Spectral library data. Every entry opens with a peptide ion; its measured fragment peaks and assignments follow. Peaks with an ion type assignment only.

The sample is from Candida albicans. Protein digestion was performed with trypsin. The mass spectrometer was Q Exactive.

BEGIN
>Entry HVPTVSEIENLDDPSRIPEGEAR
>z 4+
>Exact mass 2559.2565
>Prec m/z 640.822
m/z	int	Ion
1111.586	100	y(10)
1341.639	35	y(12)
1697.808	35	y(15)
1568.765	33	y(14)
750.378	28	b(7)
1226.611	19	y(11)
1680.789	18	y(15)-NH3
1454.723	14	y(13)
658.315	13	y(6)
237.135	12	b(2)
603.325	9	b(6)-H2O
246.156	9	y(2)
1551.744	8	y(14)-NH3
1810.886	8	y(16)
534.305	7	b(5)
209.140	7	a(2)
732.368	6	b(7)-H2O
863.465	6	b(8)
1106.541	5	b(10)
514.251	5	int PTVSE
432.221	5	y(4)
1093.567	4	y(10)-H2O
992.509	4	b(9)
1793.862	3	y(16)-NH3
435.237	3	b(4)
840.402	3	y(15)-H2O²⁺
621.334	3	b(6)
771.400	3	y(7)
1094.549	2	y(10)-NH3
1922.908	2	y(17)-NH3
217.082	2	int SE
199.072	2	int SE-H2O
970.477	2	y(17)²⁺
366.687	2	b(7)-H2O²⁺
680.370	2	int PSRIPE
516.298	1	b(5)-H2O
722.382	1	a(7)
243.133	1	int EI
298.176	1	int VPT
280.165	1	int VPT-H2O
1209.587	1	y(11)-NH3
END
Confidence: 99%

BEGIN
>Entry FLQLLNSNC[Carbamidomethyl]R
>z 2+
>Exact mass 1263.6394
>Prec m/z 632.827
m/z	int	Ion
763.354	100	y(6)
876.443	72	y(7)
650.264	44	y(5)
233.165	42	a(2)
1004.509	38	y(8)
389.222	25	b(3)
175.119	24	y(1)
986.489	23	y(8)-H2O
536.227	13	y(4)
502.303	10	b(4)
432.174	8	y(3)-NH3
242.152	8	int LQ
228.134	7	int LN
END
Confidence: 99%

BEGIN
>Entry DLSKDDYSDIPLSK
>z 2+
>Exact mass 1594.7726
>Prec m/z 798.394
m/z	int	Ion
444.281	100	y(4)
129.102	44	y(1)-H2O
1152.536	37	y(10)
234.145	34	y(2)
216.134	25	y(2)-H2O
201.123	24	a(2)
557.370	22	y(5)
640.825	19	y(11)²⁺
229.118	14	b(2)
298.176	12	int PLS
147.113	11	y(1)
211.145	9	int IP
136.075	7	imm. Y
END
Confidence: 99%

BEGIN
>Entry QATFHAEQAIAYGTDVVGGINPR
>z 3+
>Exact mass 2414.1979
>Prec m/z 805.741
m/z	int	Ion
613.344	100	y(6)
712.411	85	y(7)
984.461	78	b(9)
967.433	46	b(9)-NH3
907.461	44	y(18)-NH3²⁺
1084.575	40	y(11)
926.506	39	y(9)
811.485	33	y(8)
1318.681	31	y(13)
966.448	28	b(9)-H2O
1080.522	26	b(10)-NH3
785.371	19	b(7)
1168.574	19	b(11)
556.321	17	y(5)
1414.722	14	y(14)-NH3
272.171	14	y(2)
200.102	13	b(2)
END
Confidence: 99%